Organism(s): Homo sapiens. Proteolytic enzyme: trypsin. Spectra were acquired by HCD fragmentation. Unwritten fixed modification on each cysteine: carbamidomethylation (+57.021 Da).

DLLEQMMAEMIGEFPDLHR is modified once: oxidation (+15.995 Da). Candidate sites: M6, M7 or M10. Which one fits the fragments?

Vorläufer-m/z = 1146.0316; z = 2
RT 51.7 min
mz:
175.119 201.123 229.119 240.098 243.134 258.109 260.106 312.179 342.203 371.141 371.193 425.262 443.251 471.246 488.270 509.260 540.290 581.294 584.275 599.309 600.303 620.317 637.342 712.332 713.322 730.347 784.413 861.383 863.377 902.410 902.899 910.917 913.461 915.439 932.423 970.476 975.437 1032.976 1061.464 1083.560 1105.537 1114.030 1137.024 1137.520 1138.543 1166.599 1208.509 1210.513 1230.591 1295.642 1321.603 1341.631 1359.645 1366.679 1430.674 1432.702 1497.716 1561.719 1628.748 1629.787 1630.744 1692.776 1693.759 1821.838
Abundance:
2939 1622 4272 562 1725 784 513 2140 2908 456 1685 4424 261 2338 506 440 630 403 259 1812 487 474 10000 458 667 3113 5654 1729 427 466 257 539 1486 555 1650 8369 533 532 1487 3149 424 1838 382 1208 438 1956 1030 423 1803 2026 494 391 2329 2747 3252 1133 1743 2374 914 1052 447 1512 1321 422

ion(s): y10 at 1230.591, y11 at 1359.645 and y12 at 1430.674 | fits: M10 | does not fit: M7. What is seen for b6 at 730.347, y12 at 1430.674 and y13 at 1561.719 fits M10 and does not fit M6. M10 carries the modification: DLLEQMMAEM[+15.9949]IGEFPDLHR.

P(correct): 99%
Fragment ions: y5 at 637.34, y8 at 970.48, y6 at 784.41, y3 at 425.26, b2 at 229.12, y12 at 1430.67, y9 at 1083.56, b6 at 730.35, y1 at 175.12, b3 at 342.20, y12-CH4SO at 1366.68, y13 at 1561.72, b4 at 471.25, y11 at 1359.65, y2 at 312.18, y11-CH4SO at 1295.64, y10-CH4SO at 1166.60, p-CH4SO 2+ at 1114.03, b5 at 599.31, y10 at 1230.59, y13-CH4SO at 1497.72, b7 at 861.38, internal-LE at 243.13, internal-LEQ at 371.19, b8 at 932.42, a2 at 201.12, b9 at 1061.46, y7 at 913.46, p-NH3 2+ at 1137.52, b10 at 1208.51, internal-EQ at 258.11, b6-NH3 at 713.32, y4 at 540.29, internal-EQ-H2O at 240.10, y15 2+ at 910.92, y16 2+ at 975.44, internal-QM at 260.11, y5-NH3 at 620.32, b6-H2O at 712.33, b5-H2O at 581.29, y11-H2O at 1341.63, p-H2O 2+ at 1137.02, a4 at 443.25